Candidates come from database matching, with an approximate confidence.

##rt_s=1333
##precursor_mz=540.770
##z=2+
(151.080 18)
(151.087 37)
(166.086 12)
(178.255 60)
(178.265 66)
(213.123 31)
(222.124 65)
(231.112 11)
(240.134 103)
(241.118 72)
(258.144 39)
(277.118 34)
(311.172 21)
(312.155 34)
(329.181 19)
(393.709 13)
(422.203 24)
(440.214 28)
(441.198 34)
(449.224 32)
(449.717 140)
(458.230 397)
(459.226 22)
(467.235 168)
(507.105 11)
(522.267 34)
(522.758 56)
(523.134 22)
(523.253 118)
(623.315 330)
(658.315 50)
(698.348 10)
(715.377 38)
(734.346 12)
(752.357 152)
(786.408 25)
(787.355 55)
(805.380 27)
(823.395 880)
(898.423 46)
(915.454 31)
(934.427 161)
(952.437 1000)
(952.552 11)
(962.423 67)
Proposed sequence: KEAETRAEF
ID confidence: 0.99
Modified residues: none | Elemental formula: C46H73N13O17 | Monoisotopic mass: 1079.5247 Da | Matched intensity: 80% | Bond coverage: 8 of 8 | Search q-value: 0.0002 | Precursor neutral mass: 1079.525 Da | Order taken from the database: none
Peaks accounted for: y1 = 166.086; y4 = 522.267; y5 = 623.315; y6 = 752.357; y7 = 823.395; y8 = 952.437; b2 = 258.144; b3 = 329.181; b4 = 458.230; b6 = 715.377; b7 = 786.408; b7^2 = 393.709; b8 = 915.454; y2-H2O = 277.118; y6-H2O = 734.346; y7-H2O = 805.380; y8-H2O = 934.427; b2-H2O = 240.134; b2-NH3 = 241.118; b3-H2O = 311.172; b4-H2O = 440.214; b4-NH3 = 441.198; b6-NH3 = 698.348; b8-NH3 = 898.423; b8-H2O^2 = 449.224; b8-NH3^2 = 449.717

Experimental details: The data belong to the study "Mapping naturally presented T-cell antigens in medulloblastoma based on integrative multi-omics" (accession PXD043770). The origin of the sample is Homo sapiens. Conditions of this sample: material: brain tumor tissue; clinical group: medulloblastoma; extract: HLA class I immunoprecipitation (W6/32). Protease: none. Recorded with CID fragmentation (instrument: Orbitrap Fusion Lumos).